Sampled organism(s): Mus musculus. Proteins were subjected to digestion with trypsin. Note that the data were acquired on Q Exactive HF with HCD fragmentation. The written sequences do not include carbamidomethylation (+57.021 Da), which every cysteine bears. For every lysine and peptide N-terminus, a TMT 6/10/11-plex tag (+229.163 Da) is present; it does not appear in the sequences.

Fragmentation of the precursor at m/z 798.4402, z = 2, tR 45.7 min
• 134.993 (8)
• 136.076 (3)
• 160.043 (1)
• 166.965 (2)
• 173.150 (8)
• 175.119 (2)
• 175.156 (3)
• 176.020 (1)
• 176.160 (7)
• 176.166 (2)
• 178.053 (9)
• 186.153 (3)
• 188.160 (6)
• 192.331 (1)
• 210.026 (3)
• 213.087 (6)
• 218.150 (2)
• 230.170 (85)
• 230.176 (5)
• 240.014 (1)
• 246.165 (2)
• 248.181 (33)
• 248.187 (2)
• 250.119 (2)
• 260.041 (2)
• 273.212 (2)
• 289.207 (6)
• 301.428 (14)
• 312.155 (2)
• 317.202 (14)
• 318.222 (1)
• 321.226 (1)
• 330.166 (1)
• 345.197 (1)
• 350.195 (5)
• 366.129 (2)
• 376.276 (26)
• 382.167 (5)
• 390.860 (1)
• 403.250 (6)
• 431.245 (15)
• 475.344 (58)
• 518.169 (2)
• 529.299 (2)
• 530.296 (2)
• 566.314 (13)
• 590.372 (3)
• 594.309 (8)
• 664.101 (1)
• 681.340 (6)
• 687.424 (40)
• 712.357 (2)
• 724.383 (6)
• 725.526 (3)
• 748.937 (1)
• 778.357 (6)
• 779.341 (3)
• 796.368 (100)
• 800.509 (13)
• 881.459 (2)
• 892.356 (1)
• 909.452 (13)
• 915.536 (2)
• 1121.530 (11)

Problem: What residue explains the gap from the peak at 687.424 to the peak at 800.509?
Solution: Between the peaks lies a gap of 113.085, matching leucine or isoleucine (L/I), for which the residue mass is 113.084.

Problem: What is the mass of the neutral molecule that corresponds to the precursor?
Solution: It comes to 1594.866 Da, via (m/z − 1.00728) × 2.

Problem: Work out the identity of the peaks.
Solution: y1 +K 376.28 | y2 +V 475.34 | y3 +D 590.37 | y4 +P 687.42 | y5 +I 800.51 | y6 +D 915.54 | b1 +S 317.20 | b2 +N 431.25 | b3 +Y 594.31 | b4 +S 681.34 | b5 +D 796.37 | b6 +I 909.45 | b8 +PD 1121.53 | b5-H2O 778.36 | b5-NH3 779.34 | a1 289.21 | a2 403.25 | a3 566.31 | a6 881.46 | int. PD 213.09 | int. PDV 312.16 | int. YSD 366.13 | immonium Y 136.08 | intact tag 230.17

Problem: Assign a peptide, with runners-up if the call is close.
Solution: SNYSDIPDVK (confidence 99%)

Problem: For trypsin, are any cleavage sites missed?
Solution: No missed cleavages.

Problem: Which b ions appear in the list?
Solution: b1, b2, b3, b4, b5, b6 and b8.

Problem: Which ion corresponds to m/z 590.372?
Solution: At m/z 590.372 the ion is y3, which denotes the last 3 residues (DVK), charge 1+.

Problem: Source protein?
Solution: Volume-regulated anion channel subunit LRRC8B (Lrrc8b, Q5DU41), residues 354 to 363.